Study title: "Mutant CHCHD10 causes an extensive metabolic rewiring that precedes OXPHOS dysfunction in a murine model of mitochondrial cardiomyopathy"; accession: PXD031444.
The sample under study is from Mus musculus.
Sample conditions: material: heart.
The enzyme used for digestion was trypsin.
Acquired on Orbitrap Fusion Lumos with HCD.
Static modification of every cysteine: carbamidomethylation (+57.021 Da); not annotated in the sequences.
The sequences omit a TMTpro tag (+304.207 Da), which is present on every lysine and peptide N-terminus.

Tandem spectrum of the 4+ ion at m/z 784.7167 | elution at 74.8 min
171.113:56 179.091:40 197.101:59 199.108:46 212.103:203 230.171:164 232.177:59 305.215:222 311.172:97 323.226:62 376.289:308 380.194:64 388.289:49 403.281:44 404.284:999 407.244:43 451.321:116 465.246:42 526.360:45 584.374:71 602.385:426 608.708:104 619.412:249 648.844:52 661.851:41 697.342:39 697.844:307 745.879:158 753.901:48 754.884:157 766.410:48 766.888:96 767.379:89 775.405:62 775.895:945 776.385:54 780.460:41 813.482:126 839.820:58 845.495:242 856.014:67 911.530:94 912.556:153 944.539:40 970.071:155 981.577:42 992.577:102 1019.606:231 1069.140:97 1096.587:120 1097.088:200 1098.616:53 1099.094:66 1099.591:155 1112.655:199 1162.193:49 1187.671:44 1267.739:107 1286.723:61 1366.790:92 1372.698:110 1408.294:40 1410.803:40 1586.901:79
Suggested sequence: VPTPNVSVVDLTCRLEKPAK - 99%
Modifications: only the fixed ones | Elemental formula: C121[13C]21H242N30[15N]6O39S | Precursor mass error: +2.2 ppm | Cleavages seen: 12 of 19 | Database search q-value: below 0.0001 | Measured neutral mass: 3134.838 Da | Residues the ladder does not order: P2-T3, P4-N5, T12-E16, P18-A19
Fragment annotation:
b1	404.28
b3	602.39
a1	376.29
y3	619.41
y17 3+	845.50
y12 2+	1019.61
whole tag	305.22
PN internal	212.10
y14 2+	1112.66
y11 2+	970.07
b6	912.56
b5	813.48
y1	451.32
y17 2+	1267.74
y10 3+	608.71
PNV internal	311.17
y13 2+	1069.14
y19 3+	911.53
y19 2+	1366.79
b3-H2O	584.37
y9 2+	856.01
b17 3+	839.82
PT-CO internal	171.11
y15 2+	1162.19
PT internal	199.11
y4 2+	526.36
b7-H2O	981.58
p-NH3 4+	780.46